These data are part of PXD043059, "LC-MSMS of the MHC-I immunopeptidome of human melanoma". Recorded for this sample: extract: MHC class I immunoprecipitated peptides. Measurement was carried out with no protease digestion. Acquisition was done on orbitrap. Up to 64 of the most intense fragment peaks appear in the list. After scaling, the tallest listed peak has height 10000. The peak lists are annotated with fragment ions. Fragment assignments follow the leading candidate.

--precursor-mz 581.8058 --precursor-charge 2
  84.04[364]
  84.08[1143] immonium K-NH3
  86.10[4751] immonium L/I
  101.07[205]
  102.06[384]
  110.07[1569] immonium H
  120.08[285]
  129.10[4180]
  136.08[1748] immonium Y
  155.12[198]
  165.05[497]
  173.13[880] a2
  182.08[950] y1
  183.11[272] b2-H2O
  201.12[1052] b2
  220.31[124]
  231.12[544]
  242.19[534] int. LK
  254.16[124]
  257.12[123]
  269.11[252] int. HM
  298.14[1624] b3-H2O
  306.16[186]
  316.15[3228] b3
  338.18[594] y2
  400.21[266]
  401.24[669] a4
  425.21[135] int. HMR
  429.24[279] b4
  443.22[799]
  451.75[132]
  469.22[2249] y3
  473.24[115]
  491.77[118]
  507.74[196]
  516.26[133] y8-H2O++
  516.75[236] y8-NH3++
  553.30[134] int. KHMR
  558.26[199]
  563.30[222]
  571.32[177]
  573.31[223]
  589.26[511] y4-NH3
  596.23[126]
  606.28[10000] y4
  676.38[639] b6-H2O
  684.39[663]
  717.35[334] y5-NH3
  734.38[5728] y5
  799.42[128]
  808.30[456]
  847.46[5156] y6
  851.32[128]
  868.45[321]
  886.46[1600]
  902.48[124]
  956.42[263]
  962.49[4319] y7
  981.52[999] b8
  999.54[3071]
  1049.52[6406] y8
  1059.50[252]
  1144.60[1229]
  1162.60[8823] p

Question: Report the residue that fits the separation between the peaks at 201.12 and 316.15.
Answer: With a residue mass of 115.03, aspartate (D) matches the gap of 115.03.

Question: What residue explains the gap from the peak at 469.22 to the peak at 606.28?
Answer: Peak-to-peak difference 137.06; matches histidine (H), residue mass 137.06.

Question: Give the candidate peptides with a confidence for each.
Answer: LSDLKHMRY (0.99)

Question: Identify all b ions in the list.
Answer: b2, b3, b4 and b8.